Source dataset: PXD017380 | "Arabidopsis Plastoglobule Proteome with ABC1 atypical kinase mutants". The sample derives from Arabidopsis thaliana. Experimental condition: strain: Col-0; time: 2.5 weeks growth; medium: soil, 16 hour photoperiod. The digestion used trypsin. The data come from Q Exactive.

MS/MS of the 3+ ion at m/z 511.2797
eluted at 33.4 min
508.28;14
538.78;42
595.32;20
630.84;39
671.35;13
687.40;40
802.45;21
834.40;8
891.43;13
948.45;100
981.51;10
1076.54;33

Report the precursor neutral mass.
1530.817 Da, where the mass equals 3 times (m/z − 1.00728).

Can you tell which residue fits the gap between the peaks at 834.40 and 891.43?
Spacing 57.03 -> glycine (G), residue mass 57.02.

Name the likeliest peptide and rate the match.
GTLALKGGYYDFVK
ID confidence: almost certain, 99%

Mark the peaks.
m/z 508.28: y4
m/z 671.35: y5
m/z 834.40: y6
m/z 891.43: y7
m/z 948.45: y8
m/z 1076.54: y9
m/z 538.78: y9^2
m/z 595.32: y10^2
m/z 630.84: y11^2

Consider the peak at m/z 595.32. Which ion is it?
The ion y10^2 gives the peak at m/z 595.32; it corresponds to the last 10 residues (LKGGYYDFVK), charge 2+.

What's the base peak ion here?
m/z 948.45: y8, the last 8 residues (GGYYDFVK), charge 1+.

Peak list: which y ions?
y4, y5, y6, y7, y8, y9, y10 and y11.

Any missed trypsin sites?
1, namely after K6.